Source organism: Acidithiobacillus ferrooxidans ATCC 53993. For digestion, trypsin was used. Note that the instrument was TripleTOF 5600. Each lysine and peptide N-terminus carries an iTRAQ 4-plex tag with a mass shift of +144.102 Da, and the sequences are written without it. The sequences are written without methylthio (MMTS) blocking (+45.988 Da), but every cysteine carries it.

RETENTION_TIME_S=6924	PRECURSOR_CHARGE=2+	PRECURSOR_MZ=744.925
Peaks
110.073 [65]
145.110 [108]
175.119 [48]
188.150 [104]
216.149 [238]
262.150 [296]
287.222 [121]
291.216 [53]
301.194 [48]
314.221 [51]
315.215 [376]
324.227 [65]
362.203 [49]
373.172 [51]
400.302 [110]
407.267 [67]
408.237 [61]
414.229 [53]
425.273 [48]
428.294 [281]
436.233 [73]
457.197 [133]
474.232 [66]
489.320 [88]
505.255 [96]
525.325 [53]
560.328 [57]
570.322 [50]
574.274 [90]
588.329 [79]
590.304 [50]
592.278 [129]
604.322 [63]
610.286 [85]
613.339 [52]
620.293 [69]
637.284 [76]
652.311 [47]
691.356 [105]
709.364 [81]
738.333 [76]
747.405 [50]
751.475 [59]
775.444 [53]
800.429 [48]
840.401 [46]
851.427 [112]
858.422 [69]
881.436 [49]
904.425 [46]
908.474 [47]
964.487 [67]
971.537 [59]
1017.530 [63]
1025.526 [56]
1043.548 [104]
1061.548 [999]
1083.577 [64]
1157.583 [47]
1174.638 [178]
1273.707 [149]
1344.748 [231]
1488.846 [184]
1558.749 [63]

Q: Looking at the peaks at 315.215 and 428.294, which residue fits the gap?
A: Peak-to-peak difference 113.079; matches leucine or isoleucine (L/I), residue mass 113.084.

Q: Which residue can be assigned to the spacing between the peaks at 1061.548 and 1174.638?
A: Gap: 113.090 | Match: leucine or isoleucine (L/I) | Residue mass: 113.084

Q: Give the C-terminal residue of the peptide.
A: Residue: arginine (R).

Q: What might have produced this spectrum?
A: AVLPILTYPDSR 99%

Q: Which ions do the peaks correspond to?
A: 145.110 = intact tag, 175.119 = y1, 188.150 = a1, 216.149 = b1, 262.150 = y2, 287.222 = a2, 315.215 = b2, 324.227 = internal LPI, 400.302 = a3, 425.273 = internal PILT, 428.294 = b3, 457.197 = y4-NH3, 474.232 = y4, 637.284 = y5, 738.333 = y6, 851.427 = y7, 964.487 = y8, 1043.548 = y9-H2O, 1061.548 = y9, 1174.638 = y10, 1273.707 = y11, 1488.846 = prec

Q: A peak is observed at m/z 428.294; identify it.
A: The peak at m/z 428.294 belongs to b3, i.e. the first 3 residues (AVL), charge 1+.